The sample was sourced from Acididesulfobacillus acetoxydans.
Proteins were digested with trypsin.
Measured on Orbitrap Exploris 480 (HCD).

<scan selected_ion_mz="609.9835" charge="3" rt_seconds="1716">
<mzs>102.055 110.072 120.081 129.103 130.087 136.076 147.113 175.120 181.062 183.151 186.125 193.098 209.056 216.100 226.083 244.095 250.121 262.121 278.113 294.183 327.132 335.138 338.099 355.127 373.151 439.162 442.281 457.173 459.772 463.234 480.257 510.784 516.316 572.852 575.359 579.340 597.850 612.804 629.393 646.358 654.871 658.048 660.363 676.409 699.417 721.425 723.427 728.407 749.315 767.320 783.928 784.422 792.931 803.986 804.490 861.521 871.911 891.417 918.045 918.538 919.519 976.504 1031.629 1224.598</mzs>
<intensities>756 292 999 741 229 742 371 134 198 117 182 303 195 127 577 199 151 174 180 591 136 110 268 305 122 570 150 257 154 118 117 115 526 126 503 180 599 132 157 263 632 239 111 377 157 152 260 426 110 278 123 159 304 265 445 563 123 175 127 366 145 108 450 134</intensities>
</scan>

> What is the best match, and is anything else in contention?
ENEFNYGLGKTPAIFK
How sure: high

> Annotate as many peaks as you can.
a1: 102.06
imm. F: 120.08
y1-H2O: 129.10
y1-NH3: 130.09
imm. Y: 136.08
y1: 147.11
internal GK: 186.13
a2: 216.10
b2-H2O: 226.08
b2: 244.10
internal NY-CO: 250.12
internal FN: 262.12
internal NY: 278.11
y2: 294.18
internal NYG: 335.14
b3-H2O: 355.13
y10++: 516.32
y5: 575.36
y11++: 597.85
y12-NH3++: 646.36
y12++: 654.87
y6: 676.41
y13++: 728.41
y14-H2O++: 783.93
y14-NH3++: 784.42
y14++: 792.93
y8: 861.52
y10: 1031.63

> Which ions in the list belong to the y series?
y1, y2, y5, y6, y8, y10, y11, y12, y13 and y14.